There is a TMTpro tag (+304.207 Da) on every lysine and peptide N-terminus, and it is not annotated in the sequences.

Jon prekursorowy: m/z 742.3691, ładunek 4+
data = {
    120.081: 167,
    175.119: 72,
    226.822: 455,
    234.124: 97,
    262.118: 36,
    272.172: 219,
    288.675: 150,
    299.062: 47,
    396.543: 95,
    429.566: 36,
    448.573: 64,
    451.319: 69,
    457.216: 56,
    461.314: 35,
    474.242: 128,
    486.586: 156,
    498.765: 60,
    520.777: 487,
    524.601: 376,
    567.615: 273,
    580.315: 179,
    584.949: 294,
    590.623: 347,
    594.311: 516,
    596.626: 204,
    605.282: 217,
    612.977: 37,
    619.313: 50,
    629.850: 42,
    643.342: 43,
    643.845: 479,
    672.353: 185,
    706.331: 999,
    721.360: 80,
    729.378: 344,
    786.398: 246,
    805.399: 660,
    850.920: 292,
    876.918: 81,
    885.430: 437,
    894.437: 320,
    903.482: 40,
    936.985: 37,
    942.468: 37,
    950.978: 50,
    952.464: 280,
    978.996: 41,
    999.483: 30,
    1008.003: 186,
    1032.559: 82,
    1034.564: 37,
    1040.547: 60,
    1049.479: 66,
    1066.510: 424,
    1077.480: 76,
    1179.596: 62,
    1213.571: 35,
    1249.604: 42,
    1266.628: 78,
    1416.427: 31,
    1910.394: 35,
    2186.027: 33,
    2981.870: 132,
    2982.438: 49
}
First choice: RDPETHFVGNNESINFVTMNNAR 0.99
Modified residues: only the fixed ones
Molecular formula: C120[13C]7H197N37[15N]2O41S
Monoisotopic mass: 2965.4425 Da
Explained intensity: 77%
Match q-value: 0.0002
From protein: Type II secretion system protein J (Bd1588, Q6MMN8)
Protein's organism: Bdellovibrio bacteriovorus
Stretches of unproven order: P3-T5, N20-A22
Peaks accounted for:
imm F 120.081
y1 175.119
internal NF-CO 234.124
internal NF 262.118
b2++ 288.675
b7+++ 396.543
b8+++ 429.566
b9+++ 448.573
y4-NH3 457.216
b1 461.314
y4 474.242
b10+++ 486.586
b6++ 520.777
b11+++ 524.601
b12+++ 567.615
b7++ 594.311
b13+++ 596.626
y5 605.282
b8++ 643.845
b9++ 672.353
y6 706.331
b16+++ 721.360
b10++ 729.378
b11++ 786.398
y7 805.399
b12++ 850.920
b13-H2O++ 885.430
b13++ 894.437
b5 903.482
b14-NH3++ 942.468
b14++ 950.978
y8 952.464
b15-NH3++ 999.483
b15++ 1008.003
b6 1040.547
y9-NH3 1049.479
y9 1066.510
y10 1179.596
y11-NH3 1249.604
y11 1266.628

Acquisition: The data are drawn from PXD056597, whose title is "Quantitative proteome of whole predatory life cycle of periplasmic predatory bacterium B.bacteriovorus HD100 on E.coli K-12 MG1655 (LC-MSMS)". The material is from Bdellovibrio bacteriovorus HD100. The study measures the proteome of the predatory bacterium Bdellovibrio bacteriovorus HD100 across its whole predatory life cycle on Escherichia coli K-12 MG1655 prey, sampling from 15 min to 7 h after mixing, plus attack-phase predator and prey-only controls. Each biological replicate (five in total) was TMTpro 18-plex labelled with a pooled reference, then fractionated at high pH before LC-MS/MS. Conditions of this sample: strain: HD100 and K-12 MG1655; material: cell pellet; genotype: wild type; medium: Ca/HEPES buffer. Digestion: trypsin. Instrument for these spectra: Orbitrap Fusion Lumos.